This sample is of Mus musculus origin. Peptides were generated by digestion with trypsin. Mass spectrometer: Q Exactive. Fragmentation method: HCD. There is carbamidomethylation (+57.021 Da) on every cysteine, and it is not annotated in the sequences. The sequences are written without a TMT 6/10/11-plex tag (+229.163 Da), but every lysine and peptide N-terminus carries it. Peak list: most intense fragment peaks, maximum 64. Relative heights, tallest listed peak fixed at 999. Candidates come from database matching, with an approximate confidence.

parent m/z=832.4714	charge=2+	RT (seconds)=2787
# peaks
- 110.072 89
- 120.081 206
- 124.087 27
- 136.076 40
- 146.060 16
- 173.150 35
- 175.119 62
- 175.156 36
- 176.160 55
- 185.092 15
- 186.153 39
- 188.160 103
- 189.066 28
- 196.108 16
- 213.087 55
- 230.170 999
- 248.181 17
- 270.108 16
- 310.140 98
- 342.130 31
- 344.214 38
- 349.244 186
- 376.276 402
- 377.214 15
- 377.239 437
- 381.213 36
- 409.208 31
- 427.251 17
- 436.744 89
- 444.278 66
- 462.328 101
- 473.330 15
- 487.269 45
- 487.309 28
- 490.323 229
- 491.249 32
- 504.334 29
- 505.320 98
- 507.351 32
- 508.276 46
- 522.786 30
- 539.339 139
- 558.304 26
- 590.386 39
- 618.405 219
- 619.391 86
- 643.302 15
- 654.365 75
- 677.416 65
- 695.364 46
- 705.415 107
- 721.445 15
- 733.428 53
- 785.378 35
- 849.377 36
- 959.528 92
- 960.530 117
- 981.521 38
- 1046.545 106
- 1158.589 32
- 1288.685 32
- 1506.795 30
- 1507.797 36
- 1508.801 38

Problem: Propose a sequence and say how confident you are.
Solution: FIQSPEDLEK
Match probability: 99%

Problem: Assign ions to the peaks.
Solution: 120.081 is immonium F; 185.092 is int SP; 230.170 is cleaved tag; 342.130 is int PED; 349.244 is a_1; 376.276 is y_1; 377.239 is b_1; 462.328 is a_2; 487.309 is y_2-H2O; 490.323 is b_2; 505.320 is y_2; 590.386 is a_3; 618.405 is y_3; 677.416 is a_4; 705.415 is b_4; 733.428 is y_4; 959.528 is y_6; 1046.545 is b_7

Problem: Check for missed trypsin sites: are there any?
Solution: No missed sites.

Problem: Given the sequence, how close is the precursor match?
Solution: Taking 832.4690 as the calculated m/z, the error equals +2.9 ppm.

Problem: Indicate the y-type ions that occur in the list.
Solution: y1, y2, y3, y4 and y6.

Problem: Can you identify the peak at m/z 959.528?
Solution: What appears at m/z 959.528 is y_6, namely the last 6 residues (PEDLEK), charge 1+.